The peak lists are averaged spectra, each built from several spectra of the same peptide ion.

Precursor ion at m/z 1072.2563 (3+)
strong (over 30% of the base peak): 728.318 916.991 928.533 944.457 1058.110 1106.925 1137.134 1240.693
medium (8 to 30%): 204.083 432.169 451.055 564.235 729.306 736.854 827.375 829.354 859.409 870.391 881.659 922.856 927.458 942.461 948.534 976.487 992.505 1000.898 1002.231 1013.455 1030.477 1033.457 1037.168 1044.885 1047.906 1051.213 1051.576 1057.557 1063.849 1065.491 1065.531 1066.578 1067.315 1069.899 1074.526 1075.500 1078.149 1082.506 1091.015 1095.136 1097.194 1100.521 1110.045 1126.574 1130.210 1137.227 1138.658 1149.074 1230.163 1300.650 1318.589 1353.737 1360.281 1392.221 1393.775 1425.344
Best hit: SESQPQATLSAPPRPPELPLFLPGM(ox)VVLVK
Estimated confidence: low, 60%
Other possibilities: none
Assigned peaks: y(19)++ = 1058.11 | y(21)++ = 1137.13 | b(7) = 728.32 | b(11) = 1100.52 | b(8) = 829.35 | b(4) = 432.17 | precursor-NH3+++ = 1066.58 | b(11)-H2O = 1082.51 | b(9) = 942.46 | b(19)++ = 992.51

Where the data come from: Sample species: Zea mays. Fragmented using CID.